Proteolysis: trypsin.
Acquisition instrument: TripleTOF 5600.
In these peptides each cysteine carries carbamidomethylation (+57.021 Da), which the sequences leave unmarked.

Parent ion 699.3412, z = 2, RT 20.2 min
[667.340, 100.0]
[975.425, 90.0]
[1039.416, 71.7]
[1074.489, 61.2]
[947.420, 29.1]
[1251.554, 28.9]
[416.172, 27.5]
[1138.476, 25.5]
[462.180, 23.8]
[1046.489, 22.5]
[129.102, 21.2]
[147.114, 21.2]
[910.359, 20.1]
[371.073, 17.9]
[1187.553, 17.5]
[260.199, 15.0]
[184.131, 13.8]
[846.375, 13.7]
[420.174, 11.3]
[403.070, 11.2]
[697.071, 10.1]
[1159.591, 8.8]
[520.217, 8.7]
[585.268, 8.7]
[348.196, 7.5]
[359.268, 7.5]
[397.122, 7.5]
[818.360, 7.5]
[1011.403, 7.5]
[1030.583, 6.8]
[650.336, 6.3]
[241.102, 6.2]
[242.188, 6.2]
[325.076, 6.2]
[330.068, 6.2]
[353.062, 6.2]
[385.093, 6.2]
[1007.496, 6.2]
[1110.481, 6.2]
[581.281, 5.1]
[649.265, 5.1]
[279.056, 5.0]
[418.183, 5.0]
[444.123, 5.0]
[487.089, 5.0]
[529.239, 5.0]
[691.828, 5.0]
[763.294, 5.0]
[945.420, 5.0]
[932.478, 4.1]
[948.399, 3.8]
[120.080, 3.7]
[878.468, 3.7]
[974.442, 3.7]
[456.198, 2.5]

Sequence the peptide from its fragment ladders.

For precursor m/z 699.3412 and charge 2+: neutral mass 1396.668 Da.

y-ion series, C-terminus onward, starting at 19.018 (water plus a proton):
y1 147.114: +128.096 = K
y2 260.199: +113.085 = L/I
y3 359.268: +99.069 = V
y 878.468: +519.200 = an open gap
y 1007.496: +129.028 = E
What remains between the final y ion and the whole peptide (MH+)? 390.18 = an open gap

b ions, from the N-terminus, starting at a proton (1.007):
b 520.217: +519.210 = an open gap
b 649.265: +129.048 = E
b 763.294: +114.029 = maybe N, or G + G
b 910.359: +147.065 = F
b 1039.416: +129.057 = E
b 1138.476: +99.060 = V
b 1251.554: +113.078 = L/I
From the final b ion to the whole peptide (MH+ minus water): 128.11 = K

From these steps alone: (390.18 Da)EE(114.029 Da)FEVLK. L stands for leucine or isoleucine, which have the same mass.

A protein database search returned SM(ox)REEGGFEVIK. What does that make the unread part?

SM(ox)R accounts for the 390.18 gap (calc. 390.169).
GG accounts for the 114.029 gap (calc. 114.043).
The whole peptide comes to 1396.666 Da, against 1396.668 measured.

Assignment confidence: very high
Peak identities:
* 120.080 = immonium F
* 129.102 = y(1)-H2O
* 147.114 = y(1)
* 242.188 = y(2)-H2O
* 260.199 = y(2)
* 359.268 = y(3)
* 520.217 = b(4)
* 649.265 = b(5)
* 667.340 = prec-CH4SO++
* 763.294 = b(7)
* 846.375 = b(8)-CH4SO
* 878.468 = y(8)
* 910.359 = b(8)
* 1007.496 = y(9)
* 1039.416 = b(9)
* 1074.489 = b(10)-CH4SO
* 1110.481 = a(10)
* 1138.476 = b(10)
* 1251.554 = b(11)